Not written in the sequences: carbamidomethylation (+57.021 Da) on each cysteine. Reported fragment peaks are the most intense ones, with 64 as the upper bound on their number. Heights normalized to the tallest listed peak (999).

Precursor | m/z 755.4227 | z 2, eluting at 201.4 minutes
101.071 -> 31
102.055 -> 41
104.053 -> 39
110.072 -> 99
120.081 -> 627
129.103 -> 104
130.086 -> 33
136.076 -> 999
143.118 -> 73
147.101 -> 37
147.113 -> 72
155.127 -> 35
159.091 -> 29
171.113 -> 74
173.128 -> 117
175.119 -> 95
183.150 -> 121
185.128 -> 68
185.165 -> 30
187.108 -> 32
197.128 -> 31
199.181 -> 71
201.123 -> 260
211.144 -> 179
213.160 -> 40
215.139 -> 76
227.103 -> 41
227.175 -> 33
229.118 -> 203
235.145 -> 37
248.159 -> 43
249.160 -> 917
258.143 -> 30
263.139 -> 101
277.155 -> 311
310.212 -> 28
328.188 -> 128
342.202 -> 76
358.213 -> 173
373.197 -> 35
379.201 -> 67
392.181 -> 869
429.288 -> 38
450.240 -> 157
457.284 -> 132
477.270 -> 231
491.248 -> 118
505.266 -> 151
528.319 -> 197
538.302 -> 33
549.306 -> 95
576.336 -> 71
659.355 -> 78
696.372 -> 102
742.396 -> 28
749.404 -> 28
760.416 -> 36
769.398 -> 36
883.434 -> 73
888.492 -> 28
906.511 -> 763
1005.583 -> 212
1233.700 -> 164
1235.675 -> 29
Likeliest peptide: YIDIVPLFVAMTK
Confidence: 0.99
Runners-up: none
Modified residues: none; Molecular formula: C73H116N14O18S; Precursor error: -0.3 ppm; Intensity explained: 84%; Backbone bonds with an ion: 10 of 12; Protein match: WD repeat-containing protein 35 (WDR35, Q9P2L0)
Fragment annotation: Y immonium 136.08 | a2 249.16 | b3 392.18 | y8 906.51 | F immonium 120.08 | b2 277.16 | int. ID-CO 201.12 | a4 477.27 | y9 1005.58 | int. ID 229.12 | int. PLFVA 528.32 | int. PL 211.14 | int. PLF 358.21 | y11 1233.70 | y4 450.24 | b4 505.27 | int. VPLF 457.28 | int. DIV 328.19 | int. PL-CO 183.15 | y1-H2O 129.10 | y6 696.37 | y5 549.31 | int. PLFVAM 659.36 | int. IDI 342.20 | int. VA 171.11 | int. VA-CO 143.12 | y1 147.11 | y3 379.20 | y2 248.16 | int. IV 213.16 | M immonium 104.05 | y1-NH3 130.09 | int. VP 197.13 | int. IV-CO 185.17 | y8-H2O 888.49 | int. IVP 310.21

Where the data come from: organism=Homo sapiens. FFPE tissue protein extraction, FASP digestion, Super-SILAC heavy standard spike-in, SAX fractionation into six fractions, LC-MS/MS on Q Exactive. Recorded for this sample: material: prostate tissue, formalin-fixed paraffin-embedded; method: Super-SILAC spike-in standard, SAX fractionation, Q Exactive; extract: whole cell protein extract, FASP digest. Proteins were digested with trypsin. The experiment used HCD for fragmentation.